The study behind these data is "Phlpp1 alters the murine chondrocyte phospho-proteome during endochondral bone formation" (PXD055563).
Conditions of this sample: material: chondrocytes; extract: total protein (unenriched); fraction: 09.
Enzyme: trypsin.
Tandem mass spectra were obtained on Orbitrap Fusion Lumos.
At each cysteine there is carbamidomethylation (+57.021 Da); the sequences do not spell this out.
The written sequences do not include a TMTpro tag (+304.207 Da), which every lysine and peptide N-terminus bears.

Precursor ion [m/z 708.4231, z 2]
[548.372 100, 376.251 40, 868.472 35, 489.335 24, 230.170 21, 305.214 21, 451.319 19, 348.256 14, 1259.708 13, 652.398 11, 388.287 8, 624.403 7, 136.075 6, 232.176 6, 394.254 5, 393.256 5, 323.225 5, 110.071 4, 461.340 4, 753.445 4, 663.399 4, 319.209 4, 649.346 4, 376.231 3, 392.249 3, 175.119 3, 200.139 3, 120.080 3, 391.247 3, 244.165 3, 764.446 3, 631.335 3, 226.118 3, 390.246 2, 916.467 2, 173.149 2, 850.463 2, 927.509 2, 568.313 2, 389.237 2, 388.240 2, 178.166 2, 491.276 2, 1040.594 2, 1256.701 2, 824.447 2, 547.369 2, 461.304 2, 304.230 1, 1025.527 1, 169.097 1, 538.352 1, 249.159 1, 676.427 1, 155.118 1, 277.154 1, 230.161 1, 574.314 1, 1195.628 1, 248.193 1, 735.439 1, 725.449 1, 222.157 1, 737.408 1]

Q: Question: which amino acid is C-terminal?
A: K (lysine).

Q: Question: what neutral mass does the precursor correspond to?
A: Evaluating 2 × (m/z − 1.00728) gives 1414.832 Da.

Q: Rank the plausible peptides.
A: ALYTDPK (prob. 99%)

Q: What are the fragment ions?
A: y2+ = 548.372, b1+ = 376.251, b5+ = 868.472, b2+ = 489.335, tag ion = 305.214, y1+ = 451.319, a1+ = 348.256, b3+ = 652.398, a3+ = 624.403, Y immonium = 136.075, a2+ = 461.340, b4+ = 753.445, y3+ = 663.399, y4+ = 764.446, b5-H2O+ = 850.463, y5+ = 927.509, y6+ = 1040.594, internal LY-CO = 249.159, internal LY = 277.154, b4-H2O+ = 735.439, a4+ = 725.449